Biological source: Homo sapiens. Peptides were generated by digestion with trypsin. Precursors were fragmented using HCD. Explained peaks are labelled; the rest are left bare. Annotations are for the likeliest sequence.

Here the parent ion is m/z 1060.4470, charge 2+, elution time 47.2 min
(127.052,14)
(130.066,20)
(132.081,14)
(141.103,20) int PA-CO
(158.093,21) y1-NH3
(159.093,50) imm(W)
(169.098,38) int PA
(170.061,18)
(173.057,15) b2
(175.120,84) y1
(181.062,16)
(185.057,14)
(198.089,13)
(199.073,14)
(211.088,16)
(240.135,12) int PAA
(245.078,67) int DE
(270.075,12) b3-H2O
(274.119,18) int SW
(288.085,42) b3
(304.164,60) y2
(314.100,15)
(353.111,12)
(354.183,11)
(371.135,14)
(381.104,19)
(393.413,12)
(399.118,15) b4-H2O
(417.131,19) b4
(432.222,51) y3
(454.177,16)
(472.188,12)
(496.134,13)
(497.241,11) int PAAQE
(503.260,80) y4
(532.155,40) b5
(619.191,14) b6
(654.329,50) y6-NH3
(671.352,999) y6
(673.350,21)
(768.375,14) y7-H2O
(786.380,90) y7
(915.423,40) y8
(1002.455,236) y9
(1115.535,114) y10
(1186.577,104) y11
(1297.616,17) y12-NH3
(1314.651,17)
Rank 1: DGDEDSWQALSEDPAAQER with an M+1 precursor
Confidence: 0.75
Other candidates: DGDEDSWQ(deam)ALSEDPAAQER (0.10)
Either deamidation, or the instrument picked a heavier isotope.
Source protein: Metallo-beta-lactamase domain-containing protein 1 (MBLAC1, A4D2B0) | Location: 197-215 | Taxon: Homo sapiens | Precursor neutral mass: 2118.879 Da (M+1 peak)